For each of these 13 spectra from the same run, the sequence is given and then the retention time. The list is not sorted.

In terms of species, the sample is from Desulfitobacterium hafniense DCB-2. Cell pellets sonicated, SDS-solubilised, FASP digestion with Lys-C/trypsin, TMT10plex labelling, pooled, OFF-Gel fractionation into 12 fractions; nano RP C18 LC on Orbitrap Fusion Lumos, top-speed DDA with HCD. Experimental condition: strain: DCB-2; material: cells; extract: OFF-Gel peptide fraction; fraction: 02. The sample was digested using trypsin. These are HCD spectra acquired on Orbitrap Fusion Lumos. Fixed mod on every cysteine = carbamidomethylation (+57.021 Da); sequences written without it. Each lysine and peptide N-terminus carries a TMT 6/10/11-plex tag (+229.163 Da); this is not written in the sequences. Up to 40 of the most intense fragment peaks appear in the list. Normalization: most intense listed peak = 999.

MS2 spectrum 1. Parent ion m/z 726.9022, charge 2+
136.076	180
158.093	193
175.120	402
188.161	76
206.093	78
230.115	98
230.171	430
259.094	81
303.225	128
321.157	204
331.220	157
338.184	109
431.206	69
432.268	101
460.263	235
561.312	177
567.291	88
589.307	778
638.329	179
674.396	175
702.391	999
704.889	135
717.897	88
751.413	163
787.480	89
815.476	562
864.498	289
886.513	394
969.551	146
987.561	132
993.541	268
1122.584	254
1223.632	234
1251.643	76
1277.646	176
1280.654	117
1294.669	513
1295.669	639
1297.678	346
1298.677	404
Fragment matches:
175.120	y1+ +R
338.184	y2+ +Y
567.291	y4+ +TQ
638.329	y5+ +A
751.413	y6+ +I
864.498	y7+ +L
993.541	y8+ +E
1122.584	y9+ +E
331.220	b1+ +T
460.263	b2+ +E
589.307	b3+ +E
702.391	b4+ +L
815.476	b5+ +I
886.513	b6+ +A
987.561	b7+ +T
158.093	y1-NH3+
321.157	y2-NH3+
969.551	b7-H2O+
303.225	a1+
432.268	a2+
561.312	a3+
674.396	a4+
787.480	a5+
717.897	p-H2O++
230.115	TQ internal
259.094	EE internal
136.076	immonium Y
230.171	whole tag
ID: TEELIATQYR (confidence 0.99)
Eluted at 75.2 min

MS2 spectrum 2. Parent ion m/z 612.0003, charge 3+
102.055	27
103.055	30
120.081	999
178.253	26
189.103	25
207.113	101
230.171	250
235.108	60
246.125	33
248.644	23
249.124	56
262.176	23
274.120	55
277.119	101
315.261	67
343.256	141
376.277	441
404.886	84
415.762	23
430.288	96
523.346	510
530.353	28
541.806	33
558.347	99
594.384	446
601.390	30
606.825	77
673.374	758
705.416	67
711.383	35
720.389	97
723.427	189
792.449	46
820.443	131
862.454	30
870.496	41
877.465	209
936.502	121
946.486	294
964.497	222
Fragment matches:
376.277	y1+ +K
523.346	y2+ +F
262.176	y2++
594.384	y3+ +A
723.427	y4+ +E
870.496	y5+ +F
343.256	b1+ +I
430.288	b2+ +S
558.347	b3+ +Q
673.374	b4+ +D
820.443	b5+ +F
877.465	b6+ +G
964.497	b7+ +S
705.416	y4-H2O+
946.486	b7-H2O+
315.261	a1+
530.353	a3+
792.449	a5+
936.502	a7+
207.113	SF-CO internal
235.108	SF internal
249.124	FE-CO internal
277.119	FE internal
102.055	immonium E
120.081	immonium F
230.171	whole tag
ID: ISQDFGSFEAFK (confidence 0.99)
Eluted at 105.1 min

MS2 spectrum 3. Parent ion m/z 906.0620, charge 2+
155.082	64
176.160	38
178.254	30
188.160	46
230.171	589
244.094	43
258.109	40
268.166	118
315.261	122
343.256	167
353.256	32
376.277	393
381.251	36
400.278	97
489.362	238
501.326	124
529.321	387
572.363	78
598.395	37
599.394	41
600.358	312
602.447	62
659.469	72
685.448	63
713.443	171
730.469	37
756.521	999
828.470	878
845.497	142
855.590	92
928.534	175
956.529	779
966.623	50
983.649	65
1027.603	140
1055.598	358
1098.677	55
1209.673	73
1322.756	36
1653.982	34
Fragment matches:
376.277	y1+ +K
489.362	y2+ +I
602.447	y3+ +I
659.469	y4+ +G
756.521	y5+ +P
855.590	y6+ +V
983.649	y7+ +Q
1098.677	y8+ +D
343.256	b1+ +L
400.278	b2+ +G
529.321	b3+ +E
600.358	b4+ +A
713.443	b5+ +L
828.470	b6+ +D
956.529	b7+ +Q
1055.598	b8+ +V
1209.673	b10+ +PG
1322.756	b11+ +I
966.623	y7-NH3+
315.261	a1+
501.326	a3+
572.363	a4+
685.448	a5+
928.534	a7+
1027.603	a8+
155.082	PG internal
244.094	DQ internal
258.109	GEA internal
268.166	PGI internal
381.251	PGII internal
230.171	whole tag
ID: LGEALDQVPGIIK (confidence 0.99)
Eluted at 108.1 min

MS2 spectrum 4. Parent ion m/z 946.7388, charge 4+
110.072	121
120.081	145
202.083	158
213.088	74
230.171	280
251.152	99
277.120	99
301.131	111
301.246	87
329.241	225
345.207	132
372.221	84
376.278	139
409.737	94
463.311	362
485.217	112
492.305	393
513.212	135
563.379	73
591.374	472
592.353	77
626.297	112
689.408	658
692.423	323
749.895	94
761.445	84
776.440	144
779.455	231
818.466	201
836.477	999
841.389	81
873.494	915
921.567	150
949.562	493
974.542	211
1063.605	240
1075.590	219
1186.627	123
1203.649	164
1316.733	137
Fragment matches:
376.278	y1+ +K
463.311	y2+ +S
592.353	y3+ +E
689.408	y4+ +P
345.207	y4++
776.440	y5+ +S
873.494	y6+ +P
974.542	y7+ +T
1075.590	y8+ +T
1203.649	y9+ +Q
1316.733	y10+ +L
329.241	b1+ +V
492.305	b2+ +Y
591.374	b3+ +V
692.423	b4+ +T
779.455	b5+ +S
836.477	b6+ +G
949.562	b7+ +I
1063.605	b8+ +N
1186.627	y9-NH3+
761.445	b5-H2O+
818.466	b6-H2O+
301.246	a1+
563.379	a3+
921.567	a7+
202.083	NS internal
213.088	PD internal
251.152	HL internal
277.120	FE internal
301.131	YH internal
513.212	PDYH internal
626.297	PDYHL internal
110.072	immonium H
120.081	immonium F
230.171	whole tag
ID: VYVTSGINSSNFEITNPDYHLQTTPSPESK (confidence 0.99)
Eluted at 96.1 min

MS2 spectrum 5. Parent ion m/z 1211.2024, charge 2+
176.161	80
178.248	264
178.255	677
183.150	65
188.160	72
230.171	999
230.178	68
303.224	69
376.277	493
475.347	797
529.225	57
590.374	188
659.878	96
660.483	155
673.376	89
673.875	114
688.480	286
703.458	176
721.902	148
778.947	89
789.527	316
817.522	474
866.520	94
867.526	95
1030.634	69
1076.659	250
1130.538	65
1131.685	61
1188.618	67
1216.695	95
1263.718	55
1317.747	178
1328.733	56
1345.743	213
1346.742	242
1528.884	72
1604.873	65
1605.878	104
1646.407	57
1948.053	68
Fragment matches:
376.277	y1+ +K
475.347	y2+ +V
590.374	y3+ +D
703.458	y4+ +L
866.520	y5+ +Y
1076.659	y7+ +PL
1604.873	y13+
688.480	b2+ +TK
817.522	b3+ +E
1216.695	b8+
1345.743	b9+ +E
673.376	b9++
721.902	b10++ +P
1346.742	y10-NH3+
673.875	y10-NH3++
303.224	a1+
660.483	a2+
789.527	a3+
1317.747	a9+
529.225	PGSTGE internal
230.171	whole tag
867.526	y5+ isotope
1605.878	y13+ isotope
ID: TKEPGSTGEPLYLDVK (confidence 0.99)
Eluted at 84.7 min

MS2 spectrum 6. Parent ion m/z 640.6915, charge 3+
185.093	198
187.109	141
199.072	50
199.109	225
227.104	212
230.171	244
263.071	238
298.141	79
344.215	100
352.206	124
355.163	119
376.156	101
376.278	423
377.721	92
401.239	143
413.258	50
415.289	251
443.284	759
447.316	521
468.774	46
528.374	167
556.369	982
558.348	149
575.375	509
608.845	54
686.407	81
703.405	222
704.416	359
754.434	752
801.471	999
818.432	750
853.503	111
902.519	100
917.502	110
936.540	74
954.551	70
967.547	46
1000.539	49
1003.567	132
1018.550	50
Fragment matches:
376.278	y1+ +K
447.316	y2+ +A
575.375	y3+ +Q
704.416	y4+ +E
801.471	y5+ +P
401.239	y5++
902.519	y6+ +T
1003.567	y7+ +T
344.215	b2+ +GG
443.284	b3+ +V
556.369	b4+ +I
703.405	b5+ +M[Oxidation]
818.432	b6+ +D
917.502	b7+ +V
1018.550	b8+ +T
558.348	y3-NH3+
686.407	y4-H2O+
754.434	b6-CH4SO+
853.503	b7-CH4SO+
954.551	b8-CH4SO+
1000.539	b8-H2O+
415.289	a3+
528.374	a4+
199.109	TP internal
227.104	PE internal
263.071	M[Oxidation]D internal
355.163	PEQ internal
376.156	IM[Oxidation]D internal
230.171	whole tag
ID: GGVIM[Oxidation]DVTTPEQAK (confidence 0.99)
Eluted at 77.6 min

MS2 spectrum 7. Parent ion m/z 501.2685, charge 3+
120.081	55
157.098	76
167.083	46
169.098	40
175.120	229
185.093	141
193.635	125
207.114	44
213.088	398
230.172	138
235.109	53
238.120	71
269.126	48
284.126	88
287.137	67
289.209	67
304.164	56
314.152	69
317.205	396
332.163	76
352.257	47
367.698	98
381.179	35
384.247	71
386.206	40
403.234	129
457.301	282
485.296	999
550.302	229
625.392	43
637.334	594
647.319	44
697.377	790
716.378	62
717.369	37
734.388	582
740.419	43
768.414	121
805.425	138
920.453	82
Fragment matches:
175.120	y1+ +R
304.164	y2+ +E
403.234	y3+ +V
550.302	y4+ +F
637.334	y5+ +S
734.388	y6+ +P
367.698	y6++
805.425	y7+ +A
920.453	y8+ +D
317.205	b1+ +S
485.296	b3+ +PA
697.377	b5+ +PD
768.414	b6+ +A
287.137	y2-NH3+
386.206	y3-NH3+
716.378	y6-H2O+
289.209	a1+
457.301	a3+
740.419	a6+
157.098	PS-CO internal
167.083	PS-H2O internal
169.098	PA internal
185.093	PS internal
207.114	SF-CO internal
213.088	PD internal
235.109	SF internal
284.126	APD internal
314.152	PSF-H2O internal
332.163	PSF internal
381.179	PAPD internal
120.081	immonium F
230.172	whole tag
ID: SPAPDAPSFVER (confidence 0.99)
Eluted at 73.6 min

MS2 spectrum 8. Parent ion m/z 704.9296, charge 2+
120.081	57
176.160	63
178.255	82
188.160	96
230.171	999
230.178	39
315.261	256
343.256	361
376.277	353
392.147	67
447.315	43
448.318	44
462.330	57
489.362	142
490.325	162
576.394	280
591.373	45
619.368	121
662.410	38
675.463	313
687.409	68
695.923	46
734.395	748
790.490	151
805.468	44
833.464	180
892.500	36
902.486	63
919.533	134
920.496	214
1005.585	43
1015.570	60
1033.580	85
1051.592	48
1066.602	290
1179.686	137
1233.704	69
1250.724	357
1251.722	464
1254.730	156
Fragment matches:
376.277	y1+ +K
489.362	y2+ +L
576.394	y3+ +S
675.463	y4+ +V
790.490	y5+ +D
919.533	y6+ +E
1066.602	y7+ +F
343.256	b1+ +L
490.325	b2+ +F
619.368	b3+ +E
734.395	b4+ +D
833.464	b5+ +V
920.496	b6+ +S
1033.580	b7+ +L
902.486	b6-H2O+
1015.570	b7-H2O+
315.261	a1+
462.330	a2+
591.373	a3+
805.468	a5+
892.500	a6+
1005.585	a7+
695.923	p-H2O++
392.147	FED internal
120.081	immonium F
230.171	whole tag
ID: LFEDVSLK (confidence 0.99)
Eluted at 101.3 min

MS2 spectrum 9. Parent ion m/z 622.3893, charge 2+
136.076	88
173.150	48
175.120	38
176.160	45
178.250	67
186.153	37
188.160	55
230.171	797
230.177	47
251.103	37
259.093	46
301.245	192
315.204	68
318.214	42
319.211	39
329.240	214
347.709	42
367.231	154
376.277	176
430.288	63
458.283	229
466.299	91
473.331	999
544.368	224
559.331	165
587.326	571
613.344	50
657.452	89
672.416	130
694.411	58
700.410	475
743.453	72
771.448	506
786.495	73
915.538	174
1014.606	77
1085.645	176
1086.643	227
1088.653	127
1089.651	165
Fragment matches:
376.277	y1+ +K
473.331	y2+ +P
544.368	y3+ +A
657.452	y4+ +L
786.495	y5+ +E
915.538	y6+ +E
329.240	b1+ +V
458.283	b2+ +E
587.326	b3+ +E
700.410	b4+ +L
771.448	b5+ +A
301.245	a1+
430.288	a2+
559.331	a3+
672.416	a4+
743.453	a5+
259.093	EE internal
230.171	whole tag
ID: VEELAPK (confidence 0.99)
Eluted at 75.1 min

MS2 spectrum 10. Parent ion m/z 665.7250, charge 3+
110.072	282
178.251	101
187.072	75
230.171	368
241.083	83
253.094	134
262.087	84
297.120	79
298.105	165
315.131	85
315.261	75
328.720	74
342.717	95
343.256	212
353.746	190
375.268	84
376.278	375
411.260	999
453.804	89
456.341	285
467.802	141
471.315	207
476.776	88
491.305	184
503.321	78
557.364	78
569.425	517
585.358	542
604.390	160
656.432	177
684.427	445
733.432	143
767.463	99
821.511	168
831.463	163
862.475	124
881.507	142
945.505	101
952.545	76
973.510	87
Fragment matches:
376.278	y1+ +K
491.305	y2+ +D
604.390	y3+ +L
733.432	y4+ +E
862.475	y5+ +E
343.256	b1+ +L
456.341	b2+ +L
569.425	b3+ +I
353.746	b4++ +H
821.511	b5+ +D
411.260	b5++
467.802	b6++ +L
503.321	b7++ +A
973.510	y6-NH3+
315.261	a1+
253.094	HD internal
110.072	immonium H
230.171	whole tag
ID: LLIHDLAQEELDK (confidence 0.99)
Eluted at 97.8 min

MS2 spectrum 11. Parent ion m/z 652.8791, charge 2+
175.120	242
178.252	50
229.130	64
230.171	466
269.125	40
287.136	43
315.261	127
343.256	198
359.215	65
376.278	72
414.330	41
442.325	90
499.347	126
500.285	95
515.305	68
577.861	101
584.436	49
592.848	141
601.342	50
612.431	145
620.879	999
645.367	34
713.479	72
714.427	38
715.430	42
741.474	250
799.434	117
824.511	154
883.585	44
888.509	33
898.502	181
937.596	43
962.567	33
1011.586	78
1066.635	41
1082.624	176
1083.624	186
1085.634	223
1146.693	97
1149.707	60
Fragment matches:
175.120	y1+ +R
343.256	b1+ +L
442.325	b2+ +V
499.347	b3+ +G
612.431	b4+ +L
741.474	b5+ +E
888.509	b6+ +M[Oxidation]
287.136	y2-NH3+
500.285	y4-CH4SO+
799.434	y7-CH4SO+
898.502	y8-CH4SO+
824.511	b6-CH4SO+
937.596	b7-CH4SO+
1066.635	b8-CH4SO+
315.261	a1+
414.330	a2+
584.436	a4+
713.479	a5+
620.879	p-CH4SO++
230.171	whole tag
ID: LVGLEM[Oxidation]IER (confidence 0.99)
Eluted at 89.0 min

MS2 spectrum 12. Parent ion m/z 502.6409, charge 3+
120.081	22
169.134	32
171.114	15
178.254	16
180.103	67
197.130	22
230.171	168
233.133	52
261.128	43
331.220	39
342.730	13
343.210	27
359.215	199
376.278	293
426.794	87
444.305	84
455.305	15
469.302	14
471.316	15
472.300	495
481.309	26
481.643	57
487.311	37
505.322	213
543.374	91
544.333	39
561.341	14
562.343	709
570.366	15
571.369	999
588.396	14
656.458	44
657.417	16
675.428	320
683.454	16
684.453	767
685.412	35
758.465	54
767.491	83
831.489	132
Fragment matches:
376.278	y1+ +K
505.322	y2+ +E
562.343	y3+ +G
675.428	y4+ +L
359.215	b1+ +E
472.300	b2+ +I
571.369	b3+ +V
684.453	b4+ +L
831.489	b5+ +M[Oxidation]
487.311	y2-H2O+
544.333	y3-H2O+
657.417	y4-H2O+
758.465	y5-CH4SO+
767.491	b5-CH4SO+
331.220	a1+
444.305	a2+
543.374	a3+
656.458	a4+
481.309	p-CH4SO+++
171.114	LG internal
233.133	LM[Oxidation]-CO internal
261.128	LM[Oxidation] internal
230.171	whole tag
ID: EIVLM[Oxidation]LGEK (confidence 0.99)
Eluted at 96.1 min

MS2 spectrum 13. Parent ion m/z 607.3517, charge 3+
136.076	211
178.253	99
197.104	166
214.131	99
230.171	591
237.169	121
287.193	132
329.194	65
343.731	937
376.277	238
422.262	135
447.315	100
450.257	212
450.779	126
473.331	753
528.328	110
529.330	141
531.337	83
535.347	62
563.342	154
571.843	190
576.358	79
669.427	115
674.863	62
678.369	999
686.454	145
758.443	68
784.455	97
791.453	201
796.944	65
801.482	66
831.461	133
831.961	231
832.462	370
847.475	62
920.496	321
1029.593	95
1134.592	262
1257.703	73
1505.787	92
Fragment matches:
376.277	y1+ +K
473.331	y2+ +P
237.169	y2++
686.454	y4+ +GR
343.731	y4++
801.482	y5+ +D
450.779	y6++ +V
1029.593	y7+ +E
571.843	y8++ +I
1257.703	y9+ +D
287.193	b1+ +G
450.257	b2+ +Y
563.342	b3+ +L
678.369	b4+ +D
791.453	b5+ +I
920.496	b6+ +E
1134.592	b8+ +VD
669.427	y4-NH3+
784.455	y5-NH3+
422.262	a2+
535.347	a3+
214.131	GR internal
136.076	immonium Y
230.171	whole tag
ID: GYLDIEVDGRPK (confidence 0.99)
Eluted at 81.7 min